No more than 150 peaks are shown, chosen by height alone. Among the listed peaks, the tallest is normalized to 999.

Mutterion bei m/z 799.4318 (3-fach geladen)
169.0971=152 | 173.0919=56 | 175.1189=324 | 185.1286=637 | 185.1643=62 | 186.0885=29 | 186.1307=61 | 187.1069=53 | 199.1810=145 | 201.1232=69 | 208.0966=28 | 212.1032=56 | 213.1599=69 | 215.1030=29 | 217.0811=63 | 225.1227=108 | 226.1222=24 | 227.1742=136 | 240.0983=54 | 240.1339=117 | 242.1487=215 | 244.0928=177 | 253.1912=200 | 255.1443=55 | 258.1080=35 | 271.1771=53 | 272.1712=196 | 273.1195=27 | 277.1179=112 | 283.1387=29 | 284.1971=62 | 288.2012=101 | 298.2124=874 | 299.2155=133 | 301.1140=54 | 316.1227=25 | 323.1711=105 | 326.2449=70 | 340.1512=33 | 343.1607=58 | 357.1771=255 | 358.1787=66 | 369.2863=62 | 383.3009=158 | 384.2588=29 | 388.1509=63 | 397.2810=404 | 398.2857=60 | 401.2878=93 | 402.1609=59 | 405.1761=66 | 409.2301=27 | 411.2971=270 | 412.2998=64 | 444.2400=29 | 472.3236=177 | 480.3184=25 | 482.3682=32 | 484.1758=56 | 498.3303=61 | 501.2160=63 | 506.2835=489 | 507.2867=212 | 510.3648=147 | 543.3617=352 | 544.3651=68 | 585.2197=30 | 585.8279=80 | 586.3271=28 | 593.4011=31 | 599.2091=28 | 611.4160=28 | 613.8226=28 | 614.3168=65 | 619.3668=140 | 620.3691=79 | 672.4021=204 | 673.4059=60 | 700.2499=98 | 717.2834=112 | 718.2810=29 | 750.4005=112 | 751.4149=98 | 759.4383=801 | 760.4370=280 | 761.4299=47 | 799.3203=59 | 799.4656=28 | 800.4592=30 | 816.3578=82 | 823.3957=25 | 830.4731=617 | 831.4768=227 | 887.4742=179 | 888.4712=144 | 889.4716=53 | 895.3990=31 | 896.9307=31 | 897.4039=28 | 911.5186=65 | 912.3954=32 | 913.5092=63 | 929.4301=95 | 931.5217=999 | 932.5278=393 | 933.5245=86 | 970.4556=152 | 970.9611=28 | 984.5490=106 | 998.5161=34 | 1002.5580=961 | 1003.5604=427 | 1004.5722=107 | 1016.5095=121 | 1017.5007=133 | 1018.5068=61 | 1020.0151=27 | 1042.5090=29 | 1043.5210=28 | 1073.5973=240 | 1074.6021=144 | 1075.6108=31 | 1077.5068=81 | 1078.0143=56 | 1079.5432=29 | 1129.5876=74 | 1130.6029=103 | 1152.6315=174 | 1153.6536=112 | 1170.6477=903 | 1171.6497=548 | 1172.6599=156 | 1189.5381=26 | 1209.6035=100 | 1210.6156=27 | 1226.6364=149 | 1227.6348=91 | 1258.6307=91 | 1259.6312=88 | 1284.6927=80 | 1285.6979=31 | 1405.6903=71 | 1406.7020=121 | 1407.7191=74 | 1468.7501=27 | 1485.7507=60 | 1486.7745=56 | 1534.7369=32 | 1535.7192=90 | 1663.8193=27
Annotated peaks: 169.0971 [PA internal] | 173.0919 [AT internal] | 175.1189 [y1] | 185.1286 [b2] | 185.1643 [IV-CO internal] | 186.0885 [GQ internal] | 186.1307 [b2 M+1] | 199.1810 [II-CO internal] | 201.1232 [VT internal] | 212.1032 [NP internal] | 213.1599 [IV internal] | 217.0811 [TD internal] | 227.1742 [II internal] | 240.1339 [PAA internal] | 271.1771 [y2-NH3] | 273.1195 [GQS internal] | 283.1387 [NPA internal] | 288.2012 [y2] | 298.2124 [b3] | 299.2155 [b3 M+1] | 301.1140 [DGQ internal] | 316.1227 [SNN internal] | 326.2449 [IIV internal] | 383.3009 [a4] | 384.2588 [y3-NH3] | 397.2810 [AIIV internal] | 398.2857 [AIIV internal M+1] | 401.2878 [y3] | 402.1609 [TDGQ internal] | 411.2971 [b4] | 412.2998 [b4 M+1] | 472.3236 [y4] | 482.3682 [a5] | 510.3648 [b5] | 543.3617 [y5] | 544.3651 [y5 M+1] | 585.8279 [y12++] | 586.3271 [y12++ M+1] | 593.4011 [b6-H2O] | 611.4160 [b6] | 672.4021 [y6] | 673.4059 [y6 M+1] | 759.4383 [y7] | 760.4370 [y7 M+1] | 830.4731 [y8] | 831.4768 [y8 M+1] | 911.5186 [b9] | 913.5092 [y9-H2O] | 931.5217 [y9] | 932.5278 [y9 M+1] | 933.5245 [y9 M+2] | 984.5490 [y10-H2O] | 1002.5580 [y10] | 1003.5604 [y10 M+1] | 1004.5722 [y10 M+2] | 1073.5973 [y11] | 1074.6021 [y11 M+1] | 1075.6108 [y11 M+2] | 1152.6315 [y12-H2O] | 1170.6477 [y12] | 1171.6497 [y12 M+1] | 1172.6599 [y12 M+2] | 1209.6035 [b12-NH3] | 1210.6156 [b12-NH3 M+1] | 1226.6364 [b12] | 1227.6348 [b12 M+1] | 1284.6927 [y13] | 1285.6979 [y13 M+1] | 1468.7501 [y15-NH3]
Leading candidate: IAIIVTDGQSNNPAATASEAALLR - confident
Modifications: none; Formula: C102H174N30O36; Monoisotopic mass: 2395.2707 Da; Bonds covered: 19 of 23; Source protein: Uncharacterized protein (DPMN_176532, A0A9D4E9N2); Protein's organism: Dreissena polymorpha; Observed mass: 2395.274 Da; Residues whose order the peaks leave open: I1-A2, D7-Q9, S10-N11
Looks chimeric with: IAVGSDADIVIWDPK [z=2] - 284.1971 [b3] | 614.3168 [b7] | 1258.6307 [y11] | 1485.7507 [y14]

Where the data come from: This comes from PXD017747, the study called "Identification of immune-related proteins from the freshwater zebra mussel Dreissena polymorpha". Taxon: Dreissena polymorpha. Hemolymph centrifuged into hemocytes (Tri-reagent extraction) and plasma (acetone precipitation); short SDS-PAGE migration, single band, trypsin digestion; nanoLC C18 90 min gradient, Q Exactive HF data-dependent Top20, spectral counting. Protease for the digest: trypsin. Note that the instrument was Q Exactive HF.